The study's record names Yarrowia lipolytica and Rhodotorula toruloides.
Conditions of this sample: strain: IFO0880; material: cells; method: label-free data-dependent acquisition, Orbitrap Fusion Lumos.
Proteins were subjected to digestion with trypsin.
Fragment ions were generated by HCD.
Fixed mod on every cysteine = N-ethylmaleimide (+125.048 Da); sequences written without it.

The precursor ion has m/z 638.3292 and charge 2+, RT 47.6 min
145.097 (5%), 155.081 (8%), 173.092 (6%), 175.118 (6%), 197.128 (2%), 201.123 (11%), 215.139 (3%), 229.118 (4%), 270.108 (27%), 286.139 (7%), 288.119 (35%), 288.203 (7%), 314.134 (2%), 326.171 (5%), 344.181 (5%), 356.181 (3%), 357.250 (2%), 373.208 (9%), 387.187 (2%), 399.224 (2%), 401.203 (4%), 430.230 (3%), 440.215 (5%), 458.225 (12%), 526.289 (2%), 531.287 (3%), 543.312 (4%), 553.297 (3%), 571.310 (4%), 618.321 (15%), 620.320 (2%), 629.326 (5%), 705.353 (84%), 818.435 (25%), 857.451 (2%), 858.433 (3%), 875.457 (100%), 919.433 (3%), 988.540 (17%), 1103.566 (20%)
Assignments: y1 +R (175.118), y2 +L (288.203), y4 +NE (531.287), y5 +S (618.321), y6 +S (705.353), y7 +I (818.435), y8 +G (875.457), y9 +L (988.540), y10 +D (1103.566), b2 +AT (173.092), b3 +D (288.119), b4 +L (401.203), b5 +G (458.225), b6 +I (571.310), y8-H2O (857.451), y8-NH3 (858.433), b2-H2O (155.081), b3-H2O (270.108), b5-H2O (440.215), b6-H2O (553.297), a2 (145.097), a4 (373.208), a5 (430.230), a6 (543.312), parent-H2O 2+ (629.326), internal-IS (201.123), internal-DL (229.118), internal-DLG (286.139), internal-TDLG (387.187), internal-DLGI (399.224)
Rank 1: ATDLGISSNELR 0.99
Modifications: none
Elemental formula: C52H90N16O21
Mass error: -2.2 ppm
Share of listed intensity explained: 94%
Cleavages seen: 9 of 11
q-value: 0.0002
Observed mass: 1274.644 Da